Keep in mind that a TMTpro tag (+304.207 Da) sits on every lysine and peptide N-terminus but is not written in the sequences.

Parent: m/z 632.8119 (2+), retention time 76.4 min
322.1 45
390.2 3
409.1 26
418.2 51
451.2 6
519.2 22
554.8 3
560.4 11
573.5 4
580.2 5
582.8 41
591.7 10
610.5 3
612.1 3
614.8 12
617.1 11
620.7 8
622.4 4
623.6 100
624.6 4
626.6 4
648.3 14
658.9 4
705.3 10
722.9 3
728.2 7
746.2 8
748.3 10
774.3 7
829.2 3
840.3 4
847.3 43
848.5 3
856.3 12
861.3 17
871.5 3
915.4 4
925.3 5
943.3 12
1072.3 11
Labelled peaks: 322.1 [y2+], 390.2 [a1+], 409.1 [y3+], 418.2 [b1+], 519.2 [b2+], 617.1 [y5+], 623.6 [precursor-H2O++], 648.3 [b3+], 705.3 [b4+], 728.2 [y6-H2O+], 746.2 [y6+], 829.2 [y7-H2O+], 847.3 [y7+], 856.3 [b5+], 915.4 [a6+], 925.3 [b6-H2O+], 943.3 [b6+], 1072.3 [b7-H2O+]
Shortlist:
* LTEGC[Trioxidation]SFR | 90%
PTMs: trioxidation on C5
Molecular formula: C46[13C]7H86N12[15N]2O19S
Calculated monoisotopic mass: 1263.6090 Da
Explained intensity: 70%
Backbone bonds with an ion: 6 of 7
Order not shown by the fragments: F7-R8

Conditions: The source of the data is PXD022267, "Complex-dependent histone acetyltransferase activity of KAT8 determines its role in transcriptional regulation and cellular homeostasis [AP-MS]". This one is from Homo sapiens. The protease used was trypsin. Fragmentation: CID; instrument: Orbitrap Fusion Lumos. Expect fragment mass errors of up to 0.5 m/z.